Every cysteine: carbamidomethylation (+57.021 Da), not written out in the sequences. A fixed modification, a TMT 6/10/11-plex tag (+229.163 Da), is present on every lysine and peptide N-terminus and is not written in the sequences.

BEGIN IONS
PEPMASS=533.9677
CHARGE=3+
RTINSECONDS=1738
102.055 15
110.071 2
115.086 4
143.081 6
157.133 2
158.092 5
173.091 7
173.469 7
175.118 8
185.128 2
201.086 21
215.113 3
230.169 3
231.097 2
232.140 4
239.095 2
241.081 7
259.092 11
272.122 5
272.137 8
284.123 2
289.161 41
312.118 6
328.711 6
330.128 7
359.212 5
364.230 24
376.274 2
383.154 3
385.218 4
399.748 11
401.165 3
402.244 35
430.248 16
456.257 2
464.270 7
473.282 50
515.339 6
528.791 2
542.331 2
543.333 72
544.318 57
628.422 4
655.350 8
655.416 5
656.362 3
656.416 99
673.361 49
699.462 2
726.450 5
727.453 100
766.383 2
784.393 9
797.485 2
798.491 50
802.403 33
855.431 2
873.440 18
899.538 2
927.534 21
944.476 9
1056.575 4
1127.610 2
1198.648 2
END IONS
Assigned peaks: {"imm. E": 102.055, "internal-AA-CO": 115.086, "internal-AA": 143.081, "internal-AL-CO": 157.133, "y(1)-NH3": 158.092, "internal-AE-CO": 173.091, "y(1)": 175.118, "internal-AL": 185.128, "internal-AE": 201.086, "y(2)-NH3": 215.113, "tag ion": 230.169, "internal-EE-CO": 231.097, "y(2)": 232.140, "internal-EE-H2O": 241.081, "internal-EE": 259.092, "internal-AAE": 272.122, "y(3)-NH3": 272.137, "y(3)": 289.161, "internal-AEE-H2O": 312.118, "internal-AEE": 330.128, "b(1)": 359.212, "y(4)-NH3": 385.218, "internal-AAEE": 401.165, "y(4)": 402.244, "b(2)": 430.248, "y(5)-NH3": 456.257, "y(5)": 473.282, "a(3)": 515.339, "b(3)": 543.333, "y(6)": 544.318, "a(4)": 628.422, "y(7)-H2O": 655.350, "b(4)": 656.416, "y(7)": 673.361, "a(5)": 699.462, "b(5)": 727.453, "y(8)-H2O": 784.393, "b(6)": 798.491, "y(8)": 802.403, "y(9)-H2O": 855.431, "y(9)": 873.440, "a(7)": 899.538, "b(7)": 927.534, "y(10)": 944.476, "b(8)": 1056.575, "b(9)": 1127.610, "b(10)": 1198.648}
Interpretation: EALLAAEEAAIGGR (0.99)
PTMs: only the fixed ones | Precursor error: -1.1 ppm | Intensity explained: 90% | Bonds covered: 13 of 13 | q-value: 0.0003 | Organism: Chaetomium thermophilum | Measured neutral mass: 1598.881 Da | Stretches of unproven order: none

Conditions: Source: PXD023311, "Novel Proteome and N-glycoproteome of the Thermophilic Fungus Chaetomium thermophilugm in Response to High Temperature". Species: Thermochaetoides thermophila. Sample conditions: strain: CGMCC 3.17990; material: mycelium; medium: CCM medium; time: 3 days growth; temperature: 30, 50 and 55 °C mixed in one TMT set; fraction: 8. Cleaved with trypsin. Fragment spectra were generated by HCD and measured on Q Exactive Plus.